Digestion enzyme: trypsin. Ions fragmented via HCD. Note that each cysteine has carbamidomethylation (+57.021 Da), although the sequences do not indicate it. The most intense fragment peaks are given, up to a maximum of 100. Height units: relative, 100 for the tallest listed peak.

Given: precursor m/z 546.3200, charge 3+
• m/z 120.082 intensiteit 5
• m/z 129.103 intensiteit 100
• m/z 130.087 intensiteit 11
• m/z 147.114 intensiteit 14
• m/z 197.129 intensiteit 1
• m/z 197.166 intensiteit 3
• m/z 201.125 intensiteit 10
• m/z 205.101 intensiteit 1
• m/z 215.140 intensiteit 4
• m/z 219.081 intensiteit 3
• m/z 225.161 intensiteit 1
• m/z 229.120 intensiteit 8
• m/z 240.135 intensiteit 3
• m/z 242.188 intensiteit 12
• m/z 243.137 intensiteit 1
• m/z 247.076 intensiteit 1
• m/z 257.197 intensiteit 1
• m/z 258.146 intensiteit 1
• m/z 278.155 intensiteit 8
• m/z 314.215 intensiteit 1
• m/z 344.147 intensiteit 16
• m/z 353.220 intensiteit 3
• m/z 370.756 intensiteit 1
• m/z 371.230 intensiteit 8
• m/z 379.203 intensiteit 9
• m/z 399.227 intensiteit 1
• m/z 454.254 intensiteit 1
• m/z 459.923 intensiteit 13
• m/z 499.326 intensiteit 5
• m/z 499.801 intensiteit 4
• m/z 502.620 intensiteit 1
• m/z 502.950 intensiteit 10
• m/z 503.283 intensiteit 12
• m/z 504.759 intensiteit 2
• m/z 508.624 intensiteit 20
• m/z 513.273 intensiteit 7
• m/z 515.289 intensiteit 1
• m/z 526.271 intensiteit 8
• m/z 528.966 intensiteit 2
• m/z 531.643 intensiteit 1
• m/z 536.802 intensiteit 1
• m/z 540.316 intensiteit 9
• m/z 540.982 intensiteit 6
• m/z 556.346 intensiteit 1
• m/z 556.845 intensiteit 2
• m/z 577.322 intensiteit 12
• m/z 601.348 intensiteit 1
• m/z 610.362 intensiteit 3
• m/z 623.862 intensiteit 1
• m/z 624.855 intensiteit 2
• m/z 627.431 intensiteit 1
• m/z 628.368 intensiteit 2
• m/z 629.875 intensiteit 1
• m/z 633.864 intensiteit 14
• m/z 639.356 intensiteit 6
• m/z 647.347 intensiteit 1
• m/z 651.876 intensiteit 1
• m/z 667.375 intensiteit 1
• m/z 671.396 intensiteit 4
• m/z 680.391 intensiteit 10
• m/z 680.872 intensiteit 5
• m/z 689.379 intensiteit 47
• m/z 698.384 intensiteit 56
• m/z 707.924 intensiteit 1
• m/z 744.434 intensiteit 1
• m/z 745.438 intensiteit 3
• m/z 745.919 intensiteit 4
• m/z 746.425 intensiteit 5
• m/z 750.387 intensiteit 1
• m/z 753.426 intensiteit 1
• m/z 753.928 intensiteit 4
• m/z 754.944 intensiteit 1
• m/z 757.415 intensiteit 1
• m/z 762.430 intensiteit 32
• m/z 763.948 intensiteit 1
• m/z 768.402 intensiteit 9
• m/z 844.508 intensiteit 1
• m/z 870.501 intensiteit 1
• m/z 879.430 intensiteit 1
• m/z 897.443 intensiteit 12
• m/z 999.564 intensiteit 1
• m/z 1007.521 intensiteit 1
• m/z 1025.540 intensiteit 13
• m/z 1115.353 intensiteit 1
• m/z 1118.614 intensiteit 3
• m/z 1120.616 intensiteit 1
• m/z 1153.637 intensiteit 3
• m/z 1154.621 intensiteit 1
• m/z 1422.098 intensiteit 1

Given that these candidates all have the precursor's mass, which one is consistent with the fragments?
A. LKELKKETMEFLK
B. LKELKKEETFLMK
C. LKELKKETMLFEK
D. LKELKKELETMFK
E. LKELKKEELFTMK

LKELKKEELFTMK, choice E.

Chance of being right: 0.99
Identified fragments: 120.082 is F immonium | 129.103 is y1-H2O | 130.087 is y1-NH3 | 147.114 is y1 | 215.140 is int. EL-CO | 225.161 is b2-NH3 | 240.135 is int. KE-H2O | 242.188 is b2 | 243.137 is int. EL | 257.197 is int. KK | 258.146 is int. KE | 278.155 is y2 | 353.220 is b3-H2O | 370.756 is b6++ | 371.230 is b3 | 379.203 is y3 | 499.326 is int. KELK | 499.801 is b8++ | 504.759 is y8-NH3++ | 508.624 is y12+++ | 513.273 is y8++ | 515.289 is int. KKEE | 526.271 is y4 | 540.316 is precursor-H2O+++ | 556.346 is b9++ | 556.845 is b9++ isotope | 577.322 is y9++ | 624.855 is y10-H2O++ | 629.875 is b10++ | 633.864 is y10++ | 639.356 is y5 | 671.396 is b11-H2O++ | 689.379 is y11-H2O++ | 698.384 is y11++ | 745.919 is b12++ | 746.425 is b12++ isotope | 750.387 is y6-H2O | 753.426 is y12-H2O++ | 753.928 is y12-NH3++ | 762.430 is y12++ | 768.402 is y6 | 879.430 is y7-H2O | 897.443 is y7 | 1007.521 is y8-H2O | 1025.540 is y8 | 1153.637 is y9